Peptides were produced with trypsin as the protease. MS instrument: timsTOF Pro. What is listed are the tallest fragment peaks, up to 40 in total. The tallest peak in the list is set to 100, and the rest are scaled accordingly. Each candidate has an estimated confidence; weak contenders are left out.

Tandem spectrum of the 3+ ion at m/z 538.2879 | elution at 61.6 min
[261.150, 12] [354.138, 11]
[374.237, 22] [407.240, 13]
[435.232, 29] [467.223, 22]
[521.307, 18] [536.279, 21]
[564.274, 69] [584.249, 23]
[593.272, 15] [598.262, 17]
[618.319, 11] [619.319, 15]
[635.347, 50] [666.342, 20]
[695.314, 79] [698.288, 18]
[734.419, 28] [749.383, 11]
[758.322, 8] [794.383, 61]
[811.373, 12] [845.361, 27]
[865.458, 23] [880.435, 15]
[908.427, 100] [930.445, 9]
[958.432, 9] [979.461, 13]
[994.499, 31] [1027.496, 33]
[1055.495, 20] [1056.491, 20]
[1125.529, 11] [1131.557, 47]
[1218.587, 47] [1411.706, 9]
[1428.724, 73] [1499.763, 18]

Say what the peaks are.
354.14  internal SHE
374.24  y3
435.23  internal PLSH
467.22  internal LSHE
521.31  y4
564.27  internal PLSHE
618.32  y5-17
635.35  y5
666.34  y11^2
695.31  internal PLSHEM
734.42  y6
865.46  y7
994.50  y8
1131.56  y9
1218.59  y10
1411.71  y12-17
1428.72  y12
1499.76  y13

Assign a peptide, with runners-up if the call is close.
LAPLSHEMVNFINK
Confidence: almost certain
Close rivals: -

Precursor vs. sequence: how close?
Expected m/z 538.2887; deviation -1.5 ppm.

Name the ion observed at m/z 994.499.
m/z 994.499 is labelled y8, which refers to the last 8 residues (EMVNFINK), charge 1+.

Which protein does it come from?
Cathepsin B (LOC113060627, A0A6P6LPT0, Carassius auratus), residues 22 to 35 (not unique: other genes encoding it, 11).